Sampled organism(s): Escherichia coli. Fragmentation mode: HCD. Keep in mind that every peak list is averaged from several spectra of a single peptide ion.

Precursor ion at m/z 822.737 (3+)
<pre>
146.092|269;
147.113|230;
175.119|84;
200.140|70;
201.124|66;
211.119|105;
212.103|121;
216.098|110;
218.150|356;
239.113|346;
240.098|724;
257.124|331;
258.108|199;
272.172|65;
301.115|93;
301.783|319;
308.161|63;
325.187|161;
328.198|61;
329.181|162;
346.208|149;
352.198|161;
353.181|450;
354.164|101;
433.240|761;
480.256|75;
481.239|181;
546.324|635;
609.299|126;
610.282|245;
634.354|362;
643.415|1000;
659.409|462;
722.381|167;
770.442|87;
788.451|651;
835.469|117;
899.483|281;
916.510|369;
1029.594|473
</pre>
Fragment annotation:
m/z 147.11: y1 +K
m/z 218.15: y2 +A
m/z 346.21: y3 +Q
m/z 433.24: y4 +S
m/z 546.32: y5 +L
m/z 659.41: y6 +I
m/z 788.45: y7 +E
m/z 916.51: y8 +Q
m/z 1029.59: y9 +L
m/z 200.14: y2-H2O
m/z 201.12: y2-NH3
m/z 328.20: y3-H2O
m/z 329.18: y3-NH3
m/z 770.44: y7-H2O
m/z 899.48: y8-NH3
m/z 634.35: y11-H2O++
m/z 216.10: internal-SQ
m/z 240.10: internal-QE-H2O
m/z 257.12: internal-QQ
m/z 258.11: internal-QE
Candidate: M[+15.9949]VNKH[+79.9663]GFDRQQLQEILSQAK
Estimated probability: 90%
Modifications: oxidation on M1 and phosphorylation on H5
Elemental formula: C102H169N32O35PS
Theoretical neutral mass: 2465.1886 Da
Share of listed intensity explained: 61%
Cleavages seen: 9 of 19
Taxon: Escherichia coli
Order not shown by the fragments: M1-Q11